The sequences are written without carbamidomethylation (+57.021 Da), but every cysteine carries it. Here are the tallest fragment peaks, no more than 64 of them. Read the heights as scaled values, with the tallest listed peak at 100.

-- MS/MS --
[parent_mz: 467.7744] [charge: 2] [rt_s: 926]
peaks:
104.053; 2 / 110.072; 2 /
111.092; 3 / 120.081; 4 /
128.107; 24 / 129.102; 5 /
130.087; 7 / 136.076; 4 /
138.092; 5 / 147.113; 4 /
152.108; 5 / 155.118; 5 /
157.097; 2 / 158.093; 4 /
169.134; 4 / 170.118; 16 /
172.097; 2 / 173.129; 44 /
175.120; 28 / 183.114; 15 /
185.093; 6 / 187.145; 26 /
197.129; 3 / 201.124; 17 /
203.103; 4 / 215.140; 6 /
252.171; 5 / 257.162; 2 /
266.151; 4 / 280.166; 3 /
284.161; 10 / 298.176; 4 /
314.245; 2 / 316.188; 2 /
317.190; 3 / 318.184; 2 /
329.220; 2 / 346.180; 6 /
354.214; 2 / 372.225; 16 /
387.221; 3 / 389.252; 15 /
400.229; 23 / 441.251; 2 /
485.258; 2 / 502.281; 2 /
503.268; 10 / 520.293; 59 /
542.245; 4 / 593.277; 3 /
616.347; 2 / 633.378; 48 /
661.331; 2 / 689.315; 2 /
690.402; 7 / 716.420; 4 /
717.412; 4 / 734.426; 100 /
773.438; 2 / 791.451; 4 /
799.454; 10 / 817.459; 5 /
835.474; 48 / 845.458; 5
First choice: VTTLMK[hydroxyisobutyryl]R (prob. 90%)
Mods: hydroxyisobutyrylation on K6
Elemental formula: C40H75N11O12S
Theoretical neutral mass: 933.5317 Da
Error: +2.7 ppm
Intensity explained: 73%
Backbone bonds with an ion: 6 of 6
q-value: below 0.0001
Source protein: CaM kinase-like vesicle-associated protein (Camkv, Q3UHL1)
Organism: Mus musculus
Residues whose order the peaks leave open: none
Fragment assignments: 104.053 [imm. M], 158.093 [y1-NH3], 173.129 [a2], 175.120 [y1], 183.114 [b2-H2O], 185.093 [internal-TT-H2O], 187.145 [internal-TL-CO], 197.129 [internal-TL-H2O], 201.124 [b2], 203.103 [internal-TT], 215.140 [internal-TL], 284.161 [b3-H2O], 298.176 [internal-TTL-H2O], 316.188 [internal-TTL], 317.190 [y4^2], 318.184 [internal-MK[hydroxyisobutyryl]-CO], 346.180 [internal-MK[hydroxyisobutyryl]], 372.225 [y2-NH3], 389.252 [y2], 502.281 [y3-H2O], 503.268 [y3-NH3], 520.293 [y3], 616.347 [y4-NH3], 633.378 [y4], 716.420 [y5-H2O], 734.426 [y5], 817.459 [y6-H2O], 835.474 [y6]

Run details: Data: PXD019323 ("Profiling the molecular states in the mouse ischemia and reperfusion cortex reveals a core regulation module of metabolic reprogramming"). Species: Mus musculus. The digesting enzyme was trypsin. MS2 spectra: HCD, acquired on Q Exactive Plus.